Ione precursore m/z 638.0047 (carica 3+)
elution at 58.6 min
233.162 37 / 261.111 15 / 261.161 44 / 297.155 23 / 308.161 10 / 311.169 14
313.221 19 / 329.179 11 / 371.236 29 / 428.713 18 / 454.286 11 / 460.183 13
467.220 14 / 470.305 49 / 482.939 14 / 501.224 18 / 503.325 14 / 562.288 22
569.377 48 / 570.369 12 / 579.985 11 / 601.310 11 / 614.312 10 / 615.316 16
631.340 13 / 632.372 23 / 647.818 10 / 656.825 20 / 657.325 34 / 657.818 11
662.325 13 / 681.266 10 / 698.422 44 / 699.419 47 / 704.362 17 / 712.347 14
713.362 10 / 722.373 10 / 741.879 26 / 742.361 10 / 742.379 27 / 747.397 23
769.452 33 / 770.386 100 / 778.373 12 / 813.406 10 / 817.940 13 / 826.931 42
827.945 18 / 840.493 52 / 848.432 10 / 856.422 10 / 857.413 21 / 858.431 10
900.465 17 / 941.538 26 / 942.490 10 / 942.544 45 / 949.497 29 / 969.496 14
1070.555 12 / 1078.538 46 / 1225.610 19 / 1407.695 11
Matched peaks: 371.236 y3; 470.305 y4; 501.224 b4; 569.377 y5; 614.312 b5; 698.422 y6; 742.379 b6; 769.452 y7; 827.945 y15(2+); 856.422 b7; 969.496 b8
Potential peptides:
* (cam)-TVNELQNLSSAEVVVPR, 55%
* TVNE(cam)LQNLSSAEVVVPR, 10%
Localization is not certain.
Observed mass: 1910.992 Da

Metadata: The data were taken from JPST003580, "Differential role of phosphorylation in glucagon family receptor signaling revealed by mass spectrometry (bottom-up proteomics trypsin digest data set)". Material from Homo sapiens was analysed. Conditions of this sample: strain: FreeStyle 293-F; material: cells; treatment: biotinylated GCGR agonist; dose: 1 µM; time: 10 min. Protease for the digest: trypsin.